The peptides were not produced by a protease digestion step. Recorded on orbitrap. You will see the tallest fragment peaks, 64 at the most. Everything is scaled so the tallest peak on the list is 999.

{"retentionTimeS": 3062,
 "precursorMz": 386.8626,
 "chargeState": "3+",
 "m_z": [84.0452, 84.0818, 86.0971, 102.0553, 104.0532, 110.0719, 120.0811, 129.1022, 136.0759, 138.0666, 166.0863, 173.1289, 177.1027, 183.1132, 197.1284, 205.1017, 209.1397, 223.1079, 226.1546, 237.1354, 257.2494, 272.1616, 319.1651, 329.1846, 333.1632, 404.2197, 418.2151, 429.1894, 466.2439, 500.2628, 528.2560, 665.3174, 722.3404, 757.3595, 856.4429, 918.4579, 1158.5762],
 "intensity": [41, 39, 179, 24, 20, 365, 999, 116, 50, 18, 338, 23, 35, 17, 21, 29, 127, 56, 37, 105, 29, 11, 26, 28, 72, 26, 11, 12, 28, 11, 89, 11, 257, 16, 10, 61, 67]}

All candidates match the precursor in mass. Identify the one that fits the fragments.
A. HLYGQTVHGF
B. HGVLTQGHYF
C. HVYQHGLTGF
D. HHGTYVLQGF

Candidate C, HVYQHGLTGF.

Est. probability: 0.99
Ion assignments: 166.0863 (y1) | 223.1079 (y2) | 237.1354 (b2) | 528.2560 (b4) | 665.3174 (b5) | 333.1632 (b5++) | 722.3404 (b6) | 418.2151 (b7++) | 918.4579 (b8-H2O) | 209.1397 (a2) | 500.2628 (a4) | 1158.5762 (precursor) | 272.1616 (int(GLT)) | 329.1846 (int(GLTG)) | 429.1894 (int(YQH)) | 84.0452 (immonium Q-NH3) | 86.0971 (immonium L/I) | 110.0719 (immonium H) | 120.0811 (immonium F) | 136.0759 (immonium Y)